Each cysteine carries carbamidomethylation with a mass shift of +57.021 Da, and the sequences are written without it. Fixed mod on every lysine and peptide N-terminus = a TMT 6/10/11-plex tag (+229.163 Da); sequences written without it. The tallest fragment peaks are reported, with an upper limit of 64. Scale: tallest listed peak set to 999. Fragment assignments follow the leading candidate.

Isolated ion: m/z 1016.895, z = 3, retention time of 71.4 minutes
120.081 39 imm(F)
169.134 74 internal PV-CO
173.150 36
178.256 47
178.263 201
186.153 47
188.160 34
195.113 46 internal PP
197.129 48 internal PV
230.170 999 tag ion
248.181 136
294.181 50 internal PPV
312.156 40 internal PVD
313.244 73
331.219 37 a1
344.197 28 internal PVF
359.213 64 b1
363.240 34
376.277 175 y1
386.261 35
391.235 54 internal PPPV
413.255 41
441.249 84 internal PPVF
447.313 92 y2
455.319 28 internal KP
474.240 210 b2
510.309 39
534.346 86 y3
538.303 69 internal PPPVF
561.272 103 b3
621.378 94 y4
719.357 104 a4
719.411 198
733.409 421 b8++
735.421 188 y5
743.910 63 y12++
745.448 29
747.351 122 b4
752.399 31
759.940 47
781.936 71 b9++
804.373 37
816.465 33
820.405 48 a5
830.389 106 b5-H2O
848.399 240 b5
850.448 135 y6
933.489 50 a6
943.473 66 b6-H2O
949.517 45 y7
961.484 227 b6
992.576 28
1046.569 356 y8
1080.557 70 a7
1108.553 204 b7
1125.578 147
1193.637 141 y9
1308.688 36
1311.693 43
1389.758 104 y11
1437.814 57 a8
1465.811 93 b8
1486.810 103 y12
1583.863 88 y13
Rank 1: EDSWTLFKPPPVFPVDNSSAK
Assignment confidence: very high
Lower-ranked matches: none
Formula: C134[13C]12H221N28[15N]3O39; Order not shown by the fragments: P11-V12

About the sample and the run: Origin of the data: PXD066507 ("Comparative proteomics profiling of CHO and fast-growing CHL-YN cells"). This one is from Cricetulus griseus. Sample conditions: tmt channels: CHO-K1-IgG cells, CHL-YN-IgG cells, lung tissue (triplicates); fraction: 24. The protease here was trypsin. Recorded with HCD fragmentation (instrument: Orbitrap Fusion Lumos).